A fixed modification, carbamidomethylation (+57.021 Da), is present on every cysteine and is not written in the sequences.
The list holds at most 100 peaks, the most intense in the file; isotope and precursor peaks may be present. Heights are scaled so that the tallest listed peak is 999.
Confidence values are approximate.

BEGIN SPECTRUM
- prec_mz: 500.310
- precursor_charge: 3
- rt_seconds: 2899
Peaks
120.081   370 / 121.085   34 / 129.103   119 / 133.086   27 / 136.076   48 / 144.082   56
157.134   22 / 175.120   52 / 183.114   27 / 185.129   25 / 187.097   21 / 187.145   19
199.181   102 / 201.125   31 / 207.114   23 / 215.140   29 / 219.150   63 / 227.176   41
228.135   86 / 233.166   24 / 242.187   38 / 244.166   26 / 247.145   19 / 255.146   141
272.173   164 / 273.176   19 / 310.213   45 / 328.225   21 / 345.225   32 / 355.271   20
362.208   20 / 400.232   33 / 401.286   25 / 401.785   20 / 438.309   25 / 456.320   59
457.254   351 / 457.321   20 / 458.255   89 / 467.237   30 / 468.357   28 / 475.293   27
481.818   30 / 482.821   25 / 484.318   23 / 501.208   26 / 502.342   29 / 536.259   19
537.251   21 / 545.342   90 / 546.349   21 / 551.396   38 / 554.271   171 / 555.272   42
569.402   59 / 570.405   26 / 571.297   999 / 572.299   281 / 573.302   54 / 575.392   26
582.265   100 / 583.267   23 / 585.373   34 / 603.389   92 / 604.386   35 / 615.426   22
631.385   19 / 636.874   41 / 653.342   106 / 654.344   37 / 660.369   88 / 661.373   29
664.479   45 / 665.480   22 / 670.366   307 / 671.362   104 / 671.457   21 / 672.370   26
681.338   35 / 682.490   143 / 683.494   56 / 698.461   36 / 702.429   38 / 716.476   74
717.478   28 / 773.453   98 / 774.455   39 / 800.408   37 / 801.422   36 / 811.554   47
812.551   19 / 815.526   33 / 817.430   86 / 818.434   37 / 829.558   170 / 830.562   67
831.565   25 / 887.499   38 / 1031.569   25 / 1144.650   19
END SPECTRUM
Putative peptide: ILKLTLFVNGQPR
Est. probability: 99%
Modifications: none; Elemental formula: C70H119N19O17; Share of listed intensity explained: 70%; Source protein: Protein TFG (TFG, Q92734); Position in protein: 83-95; Organism: Homo sapiens
Peak labels: {"120.08": "F immonium", "121.09": "F immonium M+1", "175.12": "y1", "187.15": "int. LT-CO", "199.18": "a2", "215.14": "int. LT", "219.15": "int. FV-CO", "227.18": "b2", "242.19": "int. LK", "247.15": "int. FV", "255.15": "y2-NH3", "272.17": "y2", "273.18": "y2 M+1", "310.21": "int. LTL-H2O", "328.23": "int. LTL", "355.27": "b3", "362.21": "int. TLF", "400.23": "y3", "456.32": "int. LKLT", "457.25": "y4", "457.32": "int. LKLT M+1", "458.26": "y4 M+1", "468.36": "b4", "475.29": "int. LTLF", "551.40": "b5-H2O", "554.27": "y5-NH3", "555.27": "y5-NH3 M+1", "569.40": "b5", "570.41": "b5 M+1", "571.30": "y5", "572.30": "y5 M+1", "573.30": "y5 M+2", "636.87": "y11^2", "653.34": "y6-NH3", "654.34": "y6-NH3 M+1", "664.48": "b6-H2O", "665.48": "b6-H2O M+1", "670.37": "y6", "682.49": "b6", "683.49": "b6 M+1", "800.41": "y7-NH3", "811.55": "b7-H2O", "812.55": "b7-H2O M+1", "817.43": "y7", "818.43": "y7 M+1", "829.56": "b7", "830.56": "b7 M+1", "831.57": "b7 M+2", "1031.57": "y9", "1144.65": "y10"}

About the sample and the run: Sample organism: Homo sapiens. Enzyme: trypsin. Frag. method: HCD.